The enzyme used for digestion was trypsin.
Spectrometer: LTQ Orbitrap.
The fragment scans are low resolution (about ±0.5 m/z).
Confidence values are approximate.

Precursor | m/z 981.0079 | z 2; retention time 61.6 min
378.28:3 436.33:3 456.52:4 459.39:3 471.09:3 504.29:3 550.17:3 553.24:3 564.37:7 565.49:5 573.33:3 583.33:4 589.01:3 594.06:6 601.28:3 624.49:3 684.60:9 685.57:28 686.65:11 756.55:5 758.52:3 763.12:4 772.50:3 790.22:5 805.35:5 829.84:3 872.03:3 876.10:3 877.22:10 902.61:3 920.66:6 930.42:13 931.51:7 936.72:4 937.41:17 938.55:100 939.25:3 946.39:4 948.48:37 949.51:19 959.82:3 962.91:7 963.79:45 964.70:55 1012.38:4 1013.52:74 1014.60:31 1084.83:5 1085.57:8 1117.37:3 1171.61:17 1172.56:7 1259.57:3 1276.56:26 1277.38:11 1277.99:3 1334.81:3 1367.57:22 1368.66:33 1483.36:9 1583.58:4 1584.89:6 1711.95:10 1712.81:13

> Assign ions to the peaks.
685.57 y6; 756.55 y7; 1013.52 y9; 1171.61 y11; 1367.57 y13; 684.60 y13^2; 594.06 b5; 790.22 b7; 877.22 b8; 948.48 b9; 1276.56 b12; 1711.95 b16; 772.50 b7-18; 930.42 b9-18 or y17^2; 686.65 y6 iso1; 949.51 b9 iso1; 1014.60 y9 iso1; 1172.56 y11 iso1; 1277.38 b12 iso1; 1712.81 b16 iso1

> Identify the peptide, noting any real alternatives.
TYITDPVSAPC[Carbamidomethyl]APPLQPK[Label:13C(6)]
Confidence: very high
Competing matches: none in contention

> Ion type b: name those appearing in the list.
b5, b7, b8, b9, b12 and b16.

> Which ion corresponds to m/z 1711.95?
m/z 1711.95 is assigned as b16, that is, the first 16 residues (TYITDPVSAPCAPPLQ), charge 1+.

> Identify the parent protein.
Lipoma-preferred partner homolog (Lpp, Q8BFW7), residues 355 to 372.

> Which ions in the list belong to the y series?
y6, y7, y9, y11 and y13.